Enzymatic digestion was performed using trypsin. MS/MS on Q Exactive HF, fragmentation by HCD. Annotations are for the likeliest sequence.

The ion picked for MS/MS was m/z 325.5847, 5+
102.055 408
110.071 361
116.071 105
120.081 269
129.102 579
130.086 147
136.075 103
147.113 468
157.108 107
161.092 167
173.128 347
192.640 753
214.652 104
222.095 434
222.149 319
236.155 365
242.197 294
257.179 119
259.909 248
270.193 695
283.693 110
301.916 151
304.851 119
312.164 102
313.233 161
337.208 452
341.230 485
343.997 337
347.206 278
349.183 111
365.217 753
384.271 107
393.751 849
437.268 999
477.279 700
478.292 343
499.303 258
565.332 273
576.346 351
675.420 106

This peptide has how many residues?
It has 15 residues.

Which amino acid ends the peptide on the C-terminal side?
It is lysine (K).

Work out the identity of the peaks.
y4	477.279
b2	270.193
y1-H2O	129.102
b3	341.230
y1	147.113
Imm-E	102.055
Imm-H	110.071
y5	576.346
a2	242.197
y10³⁺	347.206
a3	313.233
y1-NH3	130.086
y6	675.420

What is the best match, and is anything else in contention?
RLAEDGAHVVVSSRK
Match confidence: very strong
Runners-up: none in contention

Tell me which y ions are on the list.
y1, y4, y5, y6 and y10.

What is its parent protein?
Dehydrogenase/reductase SDR family member 4 (Dhrs4, Q99LB2), residues 52 to 66.

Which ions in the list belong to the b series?
b2 and b3.